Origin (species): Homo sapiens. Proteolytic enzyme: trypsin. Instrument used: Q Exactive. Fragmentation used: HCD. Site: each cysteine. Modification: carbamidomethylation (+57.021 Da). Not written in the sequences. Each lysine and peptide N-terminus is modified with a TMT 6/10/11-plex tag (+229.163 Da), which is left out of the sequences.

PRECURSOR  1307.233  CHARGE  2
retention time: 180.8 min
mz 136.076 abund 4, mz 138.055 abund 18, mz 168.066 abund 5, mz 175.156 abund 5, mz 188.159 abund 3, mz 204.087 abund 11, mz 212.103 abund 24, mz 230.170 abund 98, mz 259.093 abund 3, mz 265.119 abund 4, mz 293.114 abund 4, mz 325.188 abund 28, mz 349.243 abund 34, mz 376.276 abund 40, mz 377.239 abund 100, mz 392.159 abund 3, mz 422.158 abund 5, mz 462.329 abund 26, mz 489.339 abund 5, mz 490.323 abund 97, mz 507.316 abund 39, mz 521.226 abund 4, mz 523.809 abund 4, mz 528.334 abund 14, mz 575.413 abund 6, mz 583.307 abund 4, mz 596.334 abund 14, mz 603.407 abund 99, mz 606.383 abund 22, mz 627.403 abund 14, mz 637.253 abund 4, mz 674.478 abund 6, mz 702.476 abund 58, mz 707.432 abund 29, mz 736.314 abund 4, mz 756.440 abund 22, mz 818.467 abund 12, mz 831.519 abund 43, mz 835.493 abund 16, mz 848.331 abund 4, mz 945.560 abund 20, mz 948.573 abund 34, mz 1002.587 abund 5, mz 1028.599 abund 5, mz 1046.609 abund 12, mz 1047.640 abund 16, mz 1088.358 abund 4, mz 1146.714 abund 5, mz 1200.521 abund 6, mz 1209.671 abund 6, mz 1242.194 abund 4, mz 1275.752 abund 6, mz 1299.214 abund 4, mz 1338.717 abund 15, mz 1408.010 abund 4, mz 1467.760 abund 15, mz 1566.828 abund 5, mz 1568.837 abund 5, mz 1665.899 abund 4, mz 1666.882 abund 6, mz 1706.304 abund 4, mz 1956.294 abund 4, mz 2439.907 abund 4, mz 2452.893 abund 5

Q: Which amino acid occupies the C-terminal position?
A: Residue: lysine (K).

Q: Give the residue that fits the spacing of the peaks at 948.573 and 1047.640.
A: A gap of 99.067 fits valine (V), residue mass 99.068.

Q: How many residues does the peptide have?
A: 18 residues long.

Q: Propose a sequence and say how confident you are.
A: FILVENTYEEVVLQTVMK
Estimated probability: 99%

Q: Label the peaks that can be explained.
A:
136.076 Imm-Y
230.170 cleaved tag
259.093 internal-EE
265.119 internal-TY
293.114 internal-YE
349.243 a1
376.276 y1
377.239 b1
422.158 internal-YEE
462.329 a2
490.323 b2
507.316 y2
521.226 internal-YEEV
575.413 a3
603.407 b3
606.383 y3
674.478 a4
702.476 b4
707.432 y4
818.467 y5-17
831.519 b5
835.493 y5
945.560 b6
948.573 y6
1028.599 b7-18
1046.609 b7
1047.640 y7
1146.714 y8
1209.671 b8
1275.752 y9
1338.717 b9
1467.760 b10
1566.828 b11
1665.899 b12

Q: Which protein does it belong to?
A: Protein Niban 2 (NIBAN2, Q96TA1), residues 530 to 547.